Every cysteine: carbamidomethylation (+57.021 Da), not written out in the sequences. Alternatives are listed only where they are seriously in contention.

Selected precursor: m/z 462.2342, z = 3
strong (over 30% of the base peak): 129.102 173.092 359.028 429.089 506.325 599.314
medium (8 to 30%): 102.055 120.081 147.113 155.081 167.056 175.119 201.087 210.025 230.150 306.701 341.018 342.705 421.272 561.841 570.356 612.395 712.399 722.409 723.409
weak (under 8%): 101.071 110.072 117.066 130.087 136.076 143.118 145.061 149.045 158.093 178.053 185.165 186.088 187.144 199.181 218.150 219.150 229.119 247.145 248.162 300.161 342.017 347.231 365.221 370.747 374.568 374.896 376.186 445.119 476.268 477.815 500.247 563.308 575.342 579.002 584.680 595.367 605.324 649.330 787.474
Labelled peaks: {"147.113": "y1 +K", "218.150": "y2 +A", "365.221": "y3 +F", "563.308": "y11++", "649.330": "y13++ +GD", "145.061": "b2 +SG", "129.102": "y1-H2O", "130.087": "y1-NH3", "117.066": "a2", "102.055": "immonium E", "110.072": "immonium H", "120.081": "immonium F"}
Suggested sequence: SGDGPHAAVVEFAK 90%
Modified residues: none
Formula: C61H93N17O20
Monoisotopic mass: 1383.6783 Da
Intensity explained: 17%
Protein: Trifunctional purine biosynthetic protein adenosine-3 (Esi_0081_0020, D8LT70)
Position in protein: 178-191
Taxon: Ectocarpus siliculosus
Residues whose order the peaks leave open: G4-E11

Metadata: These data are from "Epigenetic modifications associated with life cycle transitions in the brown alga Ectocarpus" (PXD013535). Sample source (organism): Ectocarpus siliculosus. Sample conditions: strain: Ec32; material: histones from isolated nuclei; extract: acid-extracted histones, SDS-PAGE gel band, protease digest. The protease here was trypsin. Acquired on Q Exactive HF-X with HCD.